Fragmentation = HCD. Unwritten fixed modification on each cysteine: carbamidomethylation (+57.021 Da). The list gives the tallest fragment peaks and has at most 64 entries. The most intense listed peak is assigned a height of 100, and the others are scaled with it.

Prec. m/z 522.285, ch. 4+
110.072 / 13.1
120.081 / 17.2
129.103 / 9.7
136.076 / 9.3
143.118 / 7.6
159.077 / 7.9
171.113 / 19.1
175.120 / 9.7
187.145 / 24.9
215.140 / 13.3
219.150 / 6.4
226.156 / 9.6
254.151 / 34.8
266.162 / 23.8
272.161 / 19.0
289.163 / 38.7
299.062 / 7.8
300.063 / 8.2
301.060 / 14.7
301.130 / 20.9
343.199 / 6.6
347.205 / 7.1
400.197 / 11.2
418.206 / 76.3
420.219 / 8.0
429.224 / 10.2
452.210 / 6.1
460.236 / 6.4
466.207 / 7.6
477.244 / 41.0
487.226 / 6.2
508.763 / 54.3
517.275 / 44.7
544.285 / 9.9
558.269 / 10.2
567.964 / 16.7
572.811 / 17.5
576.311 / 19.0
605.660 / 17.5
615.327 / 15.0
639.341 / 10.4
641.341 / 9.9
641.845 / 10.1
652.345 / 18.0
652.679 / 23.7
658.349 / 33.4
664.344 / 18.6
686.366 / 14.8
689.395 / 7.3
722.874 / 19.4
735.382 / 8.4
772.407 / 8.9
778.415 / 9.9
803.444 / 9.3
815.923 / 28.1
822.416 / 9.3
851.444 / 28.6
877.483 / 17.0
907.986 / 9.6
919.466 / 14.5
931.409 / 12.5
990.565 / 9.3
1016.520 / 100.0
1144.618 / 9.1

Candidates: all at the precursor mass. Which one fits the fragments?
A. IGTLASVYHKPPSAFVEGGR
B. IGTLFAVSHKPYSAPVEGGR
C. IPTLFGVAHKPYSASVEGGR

(A)
Matched b and y ions stand at 26 for A, 13 for B and 5 for C.

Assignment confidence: 99%
Explained peaks:
m/z 1016.520: y10
m/z 418.206: y4
m/z 508.763: y10^2
m/z 517.275: y5
m/z 289.163: y3
m/z 254.151: b3-H2O
m/z 658.349: y19^3
m/z 851.444: y16^2
m/z 815.923: y15^2
m/z 187.145: int TL-CO
m/z 266.162: int HK
m/z 301.130: int YH
m/z 722.874: y13^2
m/z 171.113: b2
m/z 272.161: b3
m/z 664.344: y6
m/z 572.811: y11^2
m/z 605.660: y17^3
m/z 120.081: immonium F
m/z 567.964: y16^3
m/z 919.466: y9
m/z 215.140: int TL
m/z 110.072: immonium H
m/z 400.197: y4-H2O
m/z 639.341: y18^3
m/z 429.224: int YHK
m/z 641.845: y12^2 isotope
m/z 544.285: y15^3
m/z 641.341: y12^2
m/z 175.120: y1
m/z 907.986: y17^2
m/z 226.156: int KP
m/z 822.416: y8
m/z 136.076: immonium Y
m/z 1144.618: y11
m/z 772.407: y14^2
m/z 735.382: y7
m/z 159.077: int GT
m/z 143.118: a2
m/z 343.199: int GTLA
m/z 460.236: y9^2